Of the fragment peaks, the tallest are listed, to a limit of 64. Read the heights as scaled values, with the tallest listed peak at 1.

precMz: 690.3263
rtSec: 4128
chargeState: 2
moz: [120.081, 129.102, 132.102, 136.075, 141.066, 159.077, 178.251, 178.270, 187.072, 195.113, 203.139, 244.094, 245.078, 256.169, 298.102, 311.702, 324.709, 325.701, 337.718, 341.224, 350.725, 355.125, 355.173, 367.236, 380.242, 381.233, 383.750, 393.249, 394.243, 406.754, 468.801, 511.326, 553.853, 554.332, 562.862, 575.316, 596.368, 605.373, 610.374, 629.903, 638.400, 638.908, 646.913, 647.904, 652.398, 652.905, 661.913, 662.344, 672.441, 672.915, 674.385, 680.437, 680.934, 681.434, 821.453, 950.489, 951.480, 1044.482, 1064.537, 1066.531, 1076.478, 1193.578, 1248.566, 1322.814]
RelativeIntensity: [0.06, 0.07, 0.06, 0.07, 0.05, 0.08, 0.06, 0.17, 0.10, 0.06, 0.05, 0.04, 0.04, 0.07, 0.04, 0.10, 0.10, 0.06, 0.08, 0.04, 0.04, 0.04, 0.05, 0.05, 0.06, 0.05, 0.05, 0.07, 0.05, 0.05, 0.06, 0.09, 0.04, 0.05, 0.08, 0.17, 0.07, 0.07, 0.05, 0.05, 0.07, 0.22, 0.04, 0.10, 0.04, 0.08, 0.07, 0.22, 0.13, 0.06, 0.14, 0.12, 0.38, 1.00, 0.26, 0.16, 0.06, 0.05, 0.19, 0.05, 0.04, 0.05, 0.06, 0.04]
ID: ADENEFVRDTAL
Conf.: 0.99
Close rivals: none in contention
Calculated monoisotopic mass: 1378.6365 Da
Explained intensity: 23%
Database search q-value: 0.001
From protein: Stalled ribosome sensor GCN1 (GCN1, Q92616)
Position in protein: 1787-1798
Species: Homo sapiens
Residues whose order the peaks leave open: A1-D2, R8-D9
Explained peaks:
m/z 132.10: y1 +L
m/z 203.14: y2 +A
m/z 575.32: y5 +RDT
m/z 674.39: y6 +V
m/z 821.45: y7 +F
m/z 950.49: y8 +E
m/z 1064.54: y9 +N
m/z 1193.58: y10 +E
m/z 187.07: b2 +AD
m/z 1076.48: b9
m/z 1248.57: b11 +TA
m/z 298.10: b3-H2O
m/z 159.08: a2
m/z 120.08: Imm-F

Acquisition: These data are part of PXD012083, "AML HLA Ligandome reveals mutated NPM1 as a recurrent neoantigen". The specimen is from Homo sapiens. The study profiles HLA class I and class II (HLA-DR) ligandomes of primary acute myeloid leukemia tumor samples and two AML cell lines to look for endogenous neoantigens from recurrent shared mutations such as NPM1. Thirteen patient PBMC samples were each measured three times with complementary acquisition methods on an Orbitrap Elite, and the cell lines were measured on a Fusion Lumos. Experimental condition: clinical group: acute myeloid leukemia; extract: HLA-bound peptides (immunoprecipitation). Undigested sample; no protease applied. Precursor fragmentation: HCD.